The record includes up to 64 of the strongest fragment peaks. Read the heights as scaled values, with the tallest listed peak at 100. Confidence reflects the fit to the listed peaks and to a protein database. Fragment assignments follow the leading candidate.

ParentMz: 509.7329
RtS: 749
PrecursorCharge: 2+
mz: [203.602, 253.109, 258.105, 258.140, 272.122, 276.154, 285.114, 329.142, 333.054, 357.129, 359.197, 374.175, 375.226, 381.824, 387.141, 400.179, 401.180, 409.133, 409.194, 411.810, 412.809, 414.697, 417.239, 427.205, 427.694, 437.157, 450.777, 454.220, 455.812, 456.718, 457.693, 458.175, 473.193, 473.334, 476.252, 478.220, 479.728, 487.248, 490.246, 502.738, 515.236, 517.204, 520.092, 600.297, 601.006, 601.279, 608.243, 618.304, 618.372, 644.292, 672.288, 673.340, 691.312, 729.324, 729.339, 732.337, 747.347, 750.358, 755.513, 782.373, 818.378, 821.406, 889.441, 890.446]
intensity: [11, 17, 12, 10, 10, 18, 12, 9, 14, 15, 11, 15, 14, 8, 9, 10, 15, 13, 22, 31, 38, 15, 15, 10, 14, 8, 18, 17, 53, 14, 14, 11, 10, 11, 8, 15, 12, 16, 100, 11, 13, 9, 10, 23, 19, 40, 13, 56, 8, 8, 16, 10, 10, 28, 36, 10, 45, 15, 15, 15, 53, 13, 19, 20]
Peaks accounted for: [(258.140, "y2-18"), (272.122, "b3"), (276.154, "y2"), (329.142, "int(AEQ)"), (374.175, "y6^2"), (375.226, "y3"), (400.179, "int(AAEQ)"), (401.180, "y7-17^2"), (490.246, "y4"), (600.297, "y5-18"), (601.279, "y5-17"), (618.304, "y5"), (729.339, "y6-18"), (747.347, "y6"), (818.378, "y7")]
Potential peptides: {"EAAEQDVEK": "very high"}
Modified residues: none
Elemental formula: C41H67N11O19
Precursor error: -10.0 ppm
Explained intensity: 38%
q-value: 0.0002
Protein's organism: Homo sapiens
Neutral mass: 1017.451 Da
Stretches of unproven order: E1-A2, E8-K9

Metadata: The sample is from Homo sapiens. Conditions of this sample: strain: FreeStyle 293-F; material: cells; treatment: vehicle (DMSO); time: 10 min. Proteins were proteolysed with trypsin.